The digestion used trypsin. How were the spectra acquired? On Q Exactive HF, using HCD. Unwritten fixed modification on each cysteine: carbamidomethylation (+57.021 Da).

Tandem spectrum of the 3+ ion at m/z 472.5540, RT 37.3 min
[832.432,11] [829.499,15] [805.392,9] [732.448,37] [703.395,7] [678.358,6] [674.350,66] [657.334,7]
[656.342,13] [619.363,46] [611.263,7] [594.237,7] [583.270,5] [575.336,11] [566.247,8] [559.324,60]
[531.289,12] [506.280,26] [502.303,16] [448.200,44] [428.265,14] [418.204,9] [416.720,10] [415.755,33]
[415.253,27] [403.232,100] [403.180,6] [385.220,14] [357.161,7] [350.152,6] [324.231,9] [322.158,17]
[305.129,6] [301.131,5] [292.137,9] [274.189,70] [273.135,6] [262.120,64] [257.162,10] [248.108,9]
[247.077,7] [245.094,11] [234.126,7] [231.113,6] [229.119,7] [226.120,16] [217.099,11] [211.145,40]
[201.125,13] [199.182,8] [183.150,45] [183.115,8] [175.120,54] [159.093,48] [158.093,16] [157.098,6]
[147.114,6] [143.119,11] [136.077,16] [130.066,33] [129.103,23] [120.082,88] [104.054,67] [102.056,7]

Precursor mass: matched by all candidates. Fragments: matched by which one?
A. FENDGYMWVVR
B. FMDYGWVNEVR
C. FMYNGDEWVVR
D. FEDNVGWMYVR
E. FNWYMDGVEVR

The answer is E. Matched fragment ions of the b and y series: 3 for A, 3 for B, 3 for C, 2 for D and 10 for E.

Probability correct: 0.99
Annotation:
- 175.12: y1
- 274.19: y2
- 403.23: y3
- 502.30: y4
- 559.32: y5
- 674.35: y6
- 805.39: y7
- 262.12: b2
- 448.20: b3
- 611.26: b4
- 158.09: y1-NH3
- 257.16: y2-NH3
- 385.22: y3-H2O
- 656.34: y6-H2O
- 245.09: b2-NH3
- 594.24: b4-NH3
- 234.13: a2
- 583.27: a4
- 129.10: internal GV-CO
- 157.10: internal GV
- 201.13: internal VE-CO
- 229.12: internal VE
- 247.08: internal MD
- 273.14: internal NW-CO
- 301.13: internal NW
- 322.16: internal WY-CO
- 350.15: internal WY
- 102.06: imm E
- 104.05: imm M
- 120.08: imm F
- 136.08: imm Y
- 159.09: imm W